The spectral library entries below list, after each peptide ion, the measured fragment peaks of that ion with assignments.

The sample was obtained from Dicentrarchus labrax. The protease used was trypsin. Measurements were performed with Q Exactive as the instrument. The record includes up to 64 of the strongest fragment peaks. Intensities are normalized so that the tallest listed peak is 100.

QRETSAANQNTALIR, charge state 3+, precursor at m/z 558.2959
116.9746	16	?
118.0296	20	?
132.0770	22	?
144.5658	19	?
152.0386	18	?
168.7190	18	?
175.1195	63	y1
187.4183	20	?
196.7695	21	?
199.9786	18	?
209.0557	19	?
226.0829	30	?
243.1095	20	internal NQ
254.9355	19	?
288.2034	52	y2
292.0112	17	?
401.2875	63	y3
409.2906	19	?
461.0243	20	?
472.3258	100	y4
573.3734	99	y5
584.2820	23	b5-H2O
603.2873	24	?
645.3322	39	a6
670.3922	24	y6-NH3
673.3273	84	b6
687.4184	93	y6
716.3713	28	a7
744.3659	76	b7
798.4488	53	y7-NH3
815.4740	24	y7
824.7667	21	?
858.4083	37	b8
888.6008	22	?
1036.3241	24	?
1101.9102	21	?
1228.7012	26	?
Probability: 99%

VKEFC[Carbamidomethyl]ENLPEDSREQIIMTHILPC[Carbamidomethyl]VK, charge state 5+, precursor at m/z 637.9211
227.1026	9	?
227.1754	44	?
228.1343	8	?
228.1702	17	b2
230.0957	12	?
233.1653	8	?
239.1137	10	?
246.1809	11	y2
251.1503	8	?
258.0905	25	?
261.1586	8	?
277.1181	10	?
290.0807	14	?
371.1751	9	internal LPC[Carbamidomethyl]
372.2055	8	?
400.2288	8	?
404.1235	21	internal C[Carbamidomethyl]EN
406.2115	14	y3
414.2707	13	?
421.6846	18	?
433.2089	13	?
433.7493	24	y7^2
454.2025	9	b7^2
478.2291	17	?
488.2342	9	?
496.7466	10	?
503.2647	100	y4
515.3180	11	?
524.7969	9	?
534.7699	8	?
542.5321	11	?
572.2783	8	?
616.3484	53	y5
664.3119	11	b5
690.6892	12	?
703.8162	9	?
705.3474	11	?
710.3378	14	?
719.3424	21	?
719.4078	44	?
722.7056	39	y18^3
729.4327	43	y6
743.4000	19	?
775.8860	18	?
779.3940	10	?
808.3260	9	?
832.4261	17	?
842.3632	14	?
850.4469	32	?
866.4954	22	y7
890.3712	11	b7-NH3
907.3975	83	b7
921.4861	41	?
955.4481	31	?
967.5393	16	y8
970.5191	10	?
1021.4721	8	?
1032.5166	11	?
1050.5291	100	?
1068.5291	17	?
1098.5787	16	y9
1199.5710	13	?
1282.6108	13	?
1300.6263	25	?
Probability: 99%